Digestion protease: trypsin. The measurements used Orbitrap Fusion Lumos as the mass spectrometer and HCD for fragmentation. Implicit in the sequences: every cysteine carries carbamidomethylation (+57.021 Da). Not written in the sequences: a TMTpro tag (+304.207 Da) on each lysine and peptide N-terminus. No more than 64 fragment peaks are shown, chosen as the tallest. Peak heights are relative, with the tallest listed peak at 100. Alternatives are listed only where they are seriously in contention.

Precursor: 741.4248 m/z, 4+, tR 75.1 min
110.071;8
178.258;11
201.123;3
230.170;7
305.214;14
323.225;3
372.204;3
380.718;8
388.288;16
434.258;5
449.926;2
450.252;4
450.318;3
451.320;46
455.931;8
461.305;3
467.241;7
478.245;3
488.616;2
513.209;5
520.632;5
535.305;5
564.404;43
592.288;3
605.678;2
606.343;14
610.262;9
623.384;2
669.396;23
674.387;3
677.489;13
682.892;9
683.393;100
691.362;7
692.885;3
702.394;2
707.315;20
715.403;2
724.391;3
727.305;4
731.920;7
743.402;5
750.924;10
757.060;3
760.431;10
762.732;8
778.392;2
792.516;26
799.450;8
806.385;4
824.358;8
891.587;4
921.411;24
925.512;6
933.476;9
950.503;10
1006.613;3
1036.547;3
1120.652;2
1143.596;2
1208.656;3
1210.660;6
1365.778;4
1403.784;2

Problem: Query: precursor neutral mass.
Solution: 2961.670 Da; that is (m/z − 1.00728) times 4.

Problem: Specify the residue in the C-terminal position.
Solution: K (lysine).

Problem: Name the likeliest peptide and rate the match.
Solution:
#1 ETAHW[+3.9949]KPPPWNDVDILK (confidence 90%)

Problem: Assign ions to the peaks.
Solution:
- 110.07: imm(H)
- 305.21: cleaved tag
- 372.20: b4^2
- 434.26: b1
- 451.32: y1
- 455.93: b6^3
- 467.24: b5^2
- 478.25: int. PPPW
- 513.21: int. PWND
- 520.63: b8^3
- 535.31: b2
- 564.40: y2
- 592.29: int. PPPWN
- 606.34: b3
- 610.26: int. PPWND
- 623.38: int. W[+3.9949]K
- 674.39: b6-18^2
- 677.49: y3
- 683.39: b6^2
- 691.36: b12^3
- 702.39: y9^2
- 707.32: int. PPPWND
- 715.40: a4
- 724.39: b13^3
- 727.31: int. PWNDVD
- 731.92: b7^2
- 743.40: b4
- 750.92: y10^2
- 762.73: b14^3
- 792.52: y4
- 799.45: y11^2
- 891.59: y5
- 933.48: b5
- 1006.61: y6
- 1036.55: b12^2
- 1120.65: y7
- 1143.60: b14^2
- 1365.78: b6
- 1403.78: y9

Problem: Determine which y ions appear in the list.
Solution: y1, y2, y3, y4, y5, y6, y7, y9, y10 and y11.

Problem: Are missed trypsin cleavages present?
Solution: Missed sites: 0.